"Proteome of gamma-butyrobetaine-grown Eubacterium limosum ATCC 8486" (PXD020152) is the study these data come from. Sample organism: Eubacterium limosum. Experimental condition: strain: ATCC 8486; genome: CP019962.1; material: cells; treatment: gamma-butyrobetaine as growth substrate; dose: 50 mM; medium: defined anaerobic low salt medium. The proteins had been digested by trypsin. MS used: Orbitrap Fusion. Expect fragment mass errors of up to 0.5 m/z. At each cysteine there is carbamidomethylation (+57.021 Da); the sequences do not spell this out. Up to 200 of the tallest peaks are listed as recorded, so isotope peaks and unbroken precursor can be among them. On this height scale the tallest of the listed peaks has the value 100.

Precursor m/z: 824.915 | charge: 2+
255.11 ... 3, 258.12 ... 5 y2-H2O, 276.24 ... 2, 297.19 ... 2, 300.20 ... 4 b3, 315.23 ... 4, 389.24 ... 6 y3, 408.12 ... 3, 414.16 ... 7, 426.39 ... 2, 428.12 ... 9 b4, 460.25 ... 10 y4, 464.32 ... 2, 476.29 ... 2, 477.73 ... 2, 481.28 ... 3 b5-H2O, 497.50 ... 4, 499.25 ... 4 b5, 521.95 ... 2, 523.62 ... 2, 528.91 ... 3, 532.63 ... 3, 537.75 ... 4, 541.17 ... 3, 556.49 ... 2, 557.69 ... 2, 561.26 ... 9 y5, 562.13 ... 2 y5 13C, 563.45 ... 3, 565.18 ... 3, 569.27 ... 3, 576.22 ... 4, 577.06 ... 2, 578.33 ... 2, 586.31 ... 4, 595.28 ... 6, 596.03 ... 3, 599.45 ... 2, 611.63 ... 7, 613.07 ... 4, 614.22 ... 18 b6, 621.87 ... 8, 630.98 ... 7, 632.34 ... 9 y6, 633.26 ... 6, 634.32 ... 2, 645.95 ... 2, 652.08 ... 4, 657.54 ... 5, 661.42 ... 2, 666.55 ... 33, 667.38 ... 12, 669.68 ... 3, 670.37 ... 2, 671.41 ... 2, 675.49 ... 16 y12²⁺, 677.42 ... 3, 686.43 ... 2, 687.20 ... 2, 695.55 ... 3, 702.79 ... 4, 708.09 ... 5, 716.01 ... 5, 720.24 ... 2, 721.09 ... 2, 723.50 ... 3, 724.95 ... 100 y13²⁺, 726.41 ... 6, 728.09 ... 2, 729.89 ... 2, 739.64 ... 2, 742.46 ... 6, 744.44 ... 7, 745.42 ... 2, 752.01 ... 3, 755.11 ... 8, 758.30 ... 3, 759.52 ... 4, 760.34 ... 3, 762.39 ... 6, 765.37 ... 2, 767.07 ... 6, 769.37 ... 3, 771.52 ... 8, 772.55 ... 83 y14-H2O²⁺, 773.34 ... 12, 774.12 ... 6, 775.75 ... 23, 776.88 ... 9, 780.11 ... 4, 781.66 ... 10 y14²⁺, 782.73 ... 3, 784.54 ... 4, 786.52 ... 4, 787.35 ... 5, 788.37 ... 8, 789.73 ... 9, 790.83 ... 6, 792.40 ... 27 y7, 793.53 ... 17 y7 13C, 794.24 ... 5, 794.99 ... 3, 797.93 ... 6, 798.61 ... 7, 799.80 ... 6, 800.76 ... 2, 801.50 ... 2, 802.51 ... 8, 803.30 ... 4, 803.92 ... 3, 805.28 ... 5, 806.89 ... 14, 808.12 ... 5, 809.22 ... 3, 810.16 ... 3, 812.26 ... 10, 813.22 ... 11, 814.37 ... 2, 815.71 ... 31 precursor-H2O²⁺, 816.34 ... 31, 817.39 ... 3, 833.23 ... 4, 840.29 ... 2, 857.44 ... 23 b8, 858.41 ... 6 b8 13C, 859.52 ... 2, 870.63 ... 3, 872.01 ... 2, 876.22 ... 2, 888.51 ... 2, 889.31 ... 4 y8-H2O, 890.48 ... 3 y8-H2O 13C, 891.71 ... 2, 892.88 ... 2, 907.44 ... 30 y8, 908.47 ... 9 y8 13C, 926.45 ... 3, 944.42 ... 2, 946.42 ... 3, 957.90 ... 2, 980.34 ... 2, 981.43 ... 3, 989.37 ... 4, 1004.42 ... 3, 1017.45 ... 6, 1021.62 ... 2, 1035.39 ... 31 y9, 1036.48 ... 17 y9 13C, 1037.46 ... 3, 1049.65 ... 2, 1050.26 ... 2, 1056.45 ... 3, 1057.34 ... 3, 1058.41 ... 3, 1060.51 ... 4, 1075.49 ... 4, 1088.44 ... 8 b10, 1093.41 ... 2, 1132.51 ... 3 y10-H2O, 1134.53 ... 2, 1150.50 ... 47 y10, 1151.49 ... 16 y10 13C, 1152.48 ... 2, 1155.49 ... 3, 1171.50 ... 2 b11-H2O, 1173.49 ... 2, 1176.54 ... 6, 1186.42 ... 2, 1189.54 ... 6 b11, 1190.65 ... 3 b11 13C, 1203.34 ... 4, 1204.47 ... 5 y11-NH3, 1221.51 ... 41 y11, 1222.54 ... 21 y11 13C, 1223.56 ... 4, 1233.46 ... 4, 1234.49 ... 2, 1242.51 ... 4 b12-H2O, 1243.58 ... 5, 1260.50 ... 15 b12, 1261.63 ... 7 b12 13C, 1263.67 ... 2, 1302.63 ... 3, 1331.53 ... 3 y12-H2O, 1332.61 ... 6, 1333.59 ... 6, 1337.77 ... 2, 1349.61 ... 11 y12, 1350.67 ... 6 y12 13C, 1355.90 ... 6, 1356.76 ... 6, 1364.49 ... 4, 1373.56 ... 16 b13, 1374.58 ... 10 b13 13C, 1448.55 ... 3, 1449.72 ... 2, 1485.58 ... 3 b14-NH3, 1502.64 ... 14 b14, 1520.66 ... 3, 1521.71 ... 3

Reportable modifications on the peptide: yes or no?
No, none to report.

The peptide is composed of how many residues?
Length: 15 residues.

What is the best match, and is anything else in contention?
  SIVQADKDCATALEK (confidence 99%)